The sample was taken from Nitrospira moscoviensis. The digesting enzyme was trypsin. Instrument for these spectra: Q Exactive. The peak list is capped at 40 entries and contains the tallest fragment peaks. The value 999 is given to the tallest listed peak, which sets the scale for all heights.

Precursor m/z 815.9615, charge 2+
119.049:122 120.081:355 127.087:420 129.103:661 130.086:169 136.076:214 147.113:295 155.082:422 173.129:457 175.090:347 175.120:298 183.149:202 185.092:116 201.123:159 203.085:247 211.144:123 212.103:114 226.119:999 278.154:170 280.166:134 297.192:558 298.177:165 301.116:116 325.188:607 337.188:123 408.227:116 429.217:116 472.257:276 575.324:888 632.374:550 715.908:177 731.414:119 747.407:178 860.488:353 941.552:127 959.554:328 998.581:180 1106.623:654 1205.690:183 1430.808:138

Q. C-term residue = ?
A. That is lysine (K).

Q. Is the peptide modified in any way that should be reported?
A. Negative.

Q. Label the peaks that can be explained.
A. y1 +K = 147.113, y5 = 632.374, y6 +D = 747.407, y7 +L = 860.488, y8 +V = 959.554, y9 +F = 1106.623, y10 +V = 1205.690, y13 +PGA = 1430.808, y13 2+ = 715.908, b2 +SL = 201.123, b3 +P = 298.177, y1-H2O = 129.103, y1-NH3 = 130.086, y8-H2O = 941.552, b3-H2O = 280.166, b4-H2O = 337.188, b5-H2O = 408.227, a2 = 173.129, internal-PGA = 226.119, internal-PGAV = 325.188, internal-PGAVF = 472.257, immonium F = 120.081

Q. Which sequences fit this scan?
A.
- SLPGAVFVLDTRVEK | high, 99%